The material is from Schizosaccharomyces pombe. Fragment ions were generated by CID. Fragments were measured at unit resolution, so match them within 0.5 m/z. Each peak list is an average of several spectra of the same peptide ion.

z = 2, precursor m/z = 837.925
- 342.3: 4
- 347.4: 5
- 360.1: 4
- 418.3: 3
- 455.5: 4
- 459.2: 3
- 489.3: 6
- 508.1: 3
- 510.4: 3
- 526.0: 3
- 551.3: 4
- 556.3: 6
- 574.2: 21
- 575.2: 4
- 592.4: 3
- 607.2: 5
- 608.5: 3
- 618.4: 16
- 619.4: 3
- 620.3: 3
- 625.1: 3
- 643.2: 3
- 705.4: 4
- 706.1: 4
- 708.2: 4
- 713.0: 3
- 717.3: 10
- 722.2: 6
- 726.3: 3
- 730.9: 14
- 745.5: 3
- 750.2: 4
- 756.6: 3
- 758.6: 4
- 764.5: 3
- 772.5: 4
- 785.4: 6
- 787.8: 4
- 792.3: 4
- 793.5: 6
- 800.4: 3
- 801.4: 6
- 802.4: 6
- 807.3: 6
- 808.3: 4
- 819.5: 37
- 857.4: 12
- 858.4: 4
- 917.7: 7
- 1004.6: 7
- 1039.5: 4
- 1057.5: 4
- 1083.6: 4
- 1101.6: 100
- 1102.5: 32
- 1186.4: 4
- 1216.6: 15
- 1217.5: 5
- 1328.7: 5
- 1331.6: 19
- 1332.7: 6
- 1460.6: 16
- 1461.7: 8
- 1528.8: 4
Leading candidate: TLEDDPSVTVEAASLK, secure
Calculated monoisotopic mass: 1673.8360 Da | Backbone bonds with an ion: 13 of 15 | Protein: UBX domain-containing protein 3 (ubx3, Q9UT81) | Protein positions: 386-401 | Stretches of unproven order: T1-L2, S14-L15
Fragment annotation:
- 342.3: 4 <?>
- 347.4: 5 <y3>
- 360.1: 4 <?>
- 418.3: 3 <y4>
- 455.5: 4 <?>
- 459.2: 3 <b4>
- 489.3: 6 <y5>
- 508.1: 3 <?>
- 510.4: 3 <?>
- 526.0: 3 <?>
- 551.3: 4 <y11^2+>
- 556.3: 6 <b5-H2O>
- 574.2: 21 <b5>
- 575.2: 4 <b5 iso1>
- 592.4: 3 <?>
- 607.2: 5 <?>
- 608.5: 3 <?>
- 618.4: 16 <y6>
- 619.4: 3 <y6 iso1>
- 620.3: 3 <?>
- 625.1: 3 <?>
- 643.2: 3 <a6>
- 705.4: 4 <?>
- 706.1: 4 <?>
- 708.2: 4 <?>
- 713.0: 3 <?>
- 717.3: 10 <y7>
- 722.2: 6 <?>
- 726.3: 3 <?>
- 730.9: 14 <y14^2+>
- 745.5: 3 <?>
- 750.2: 4 <?>
- 756.6: 3 <?>
- 758.6: 4 <?>
- 764.5: 3 <?>
- 772.5: 4 <?>
- 785.4: 6 <?>
- 787.8: 4 <?>
- 792.3: 4 <?>
- 793.5: 6 <?>
- 800.4: 3 <y8-H2O>
- 801.4: 6 <y8-NH3>
- 802.4: 6 <?>
- 807.3: 6 <?>
- 808.3: 4 <?>
- 819.5: 37 <?>
- 857.4: 12 <b8>
- 858.4: 4 <b8 iso1>
- 917.7: 7 <y9>
- 1004.6: 7 <y10>
- 1039.5: 4 <b10-H2O>
- 1057.5: 4 <b10>
- 1083.6: 4 <y11-H2O>
- 1101.6: 100 <y11>
- 1102.5: 32 <y11 iso1>
- 1186.4: 4 <b11>
- 1216.6: 15 <y12>
- 1217.5: 5 <y12 iso1>
- 1328.7: 5 <b13>
- 1331.6: 19 <y13>
- 1332.7: 6 <y13 iso1>
- 1460.6: 16 <y14>
- 1461.7: 8 <y14 iso1>
- 1528.8: 4 <b15>